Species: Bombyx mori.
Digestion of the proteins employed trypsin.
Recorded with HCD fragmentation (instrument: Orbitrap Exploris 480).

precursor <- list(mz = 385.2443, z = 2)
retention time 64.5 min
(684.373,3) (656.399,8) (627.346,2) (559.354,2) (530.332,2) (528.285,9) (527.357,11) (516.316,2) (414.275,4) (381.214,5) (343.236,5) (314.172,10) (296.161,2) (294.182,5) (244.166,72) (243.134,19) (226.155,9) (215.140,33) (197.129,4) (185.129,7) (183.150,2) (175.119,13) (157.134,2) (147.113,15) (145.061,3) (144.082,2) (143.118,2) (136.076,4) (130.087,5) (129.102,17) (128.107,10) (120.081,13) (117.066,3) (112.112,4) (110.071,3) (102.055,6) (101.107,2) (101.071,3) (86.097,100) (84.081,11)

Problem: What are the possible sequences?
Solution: LELAVPK - firm

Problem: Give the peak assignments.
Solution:
84.081: Imm-K-NH3
86.097: Imm-L/I
101.107: Imm-K
102.055: Imm-E
129.102: y1-H2O
130.087: y1-NH3
147.113: y1
157.134: internal LA-CO
185.129: internal LA
197.129: internal VP
215.140: a2
226.155: y2-H2O
243.134: b2
244.166: y2
296.161: internal ELA-H2O
314.172: internal ELA
343.236: y3
414.275: y4
527.357: y5
656.399: y6

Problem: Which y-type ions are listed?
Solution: y1, y2, y3, y4, y5 and y6.

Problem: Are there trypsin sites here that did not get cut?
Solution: There are none.

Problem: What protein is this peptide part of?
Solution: Ribosomal RNA-processing protein 43 (A0A8R2ALX0), residues 64 to 70.